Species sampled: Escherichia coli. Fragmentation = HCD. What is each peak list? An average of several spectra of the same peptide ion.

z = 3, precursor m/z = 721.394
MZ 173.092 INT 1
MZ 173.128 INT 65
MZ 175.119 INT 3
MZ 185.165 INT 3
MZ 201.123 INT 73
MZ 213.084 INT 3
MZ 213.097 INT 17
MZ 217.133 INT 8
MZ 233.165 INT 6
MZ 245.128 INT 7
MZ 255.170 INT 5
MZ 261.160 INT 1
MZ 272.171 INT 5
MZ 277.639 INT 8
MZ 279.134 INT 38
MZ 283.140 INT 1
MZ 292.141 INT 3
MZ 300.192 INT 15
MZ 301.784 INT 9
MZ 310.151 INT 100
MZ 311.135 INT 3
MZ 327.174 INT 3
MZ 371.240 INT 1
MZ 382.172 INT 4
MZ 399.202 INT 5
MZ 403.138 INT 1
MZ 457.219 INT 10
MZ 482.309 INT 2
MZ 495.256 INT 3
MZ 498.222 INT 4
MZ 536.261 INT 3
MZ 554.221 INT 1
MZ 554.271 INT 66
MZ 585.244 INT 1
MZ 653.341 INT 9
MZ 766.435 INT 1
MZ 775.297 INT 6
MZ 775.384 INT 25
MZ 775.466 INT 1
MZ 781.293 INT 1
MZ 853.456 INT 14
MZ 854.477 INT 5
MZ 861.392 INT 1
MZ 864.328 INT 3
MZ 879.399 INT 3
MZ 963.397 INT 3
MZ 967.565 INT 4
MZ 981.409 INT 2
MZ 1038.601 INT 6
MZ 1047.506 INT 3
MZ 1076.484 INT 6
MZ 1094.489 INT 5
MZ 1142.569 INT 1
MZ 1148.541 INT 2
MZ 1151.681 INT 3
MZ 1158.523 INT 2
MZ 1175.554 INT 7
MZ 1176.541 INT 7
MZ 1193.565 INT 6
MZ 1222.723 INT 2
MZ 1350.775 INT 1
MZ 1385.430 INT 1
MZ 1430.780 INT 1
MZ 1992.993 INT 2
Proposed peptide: QLDQQQAGAALAINQQIVPR, 90%
Modified residues: none; Formula: C92H156N30O30; Stretches of unproven order: Q1-A7, G8-A9, N14-I17
Peak assignments: {"175.119": "y1", "272.171": "y2", "371.240": "y3", "854.477": "y7", "967.565": "y8", "1038.601": "y9", "1151.681": "y10", "1222.723": "y11", "1350.775": "y13"}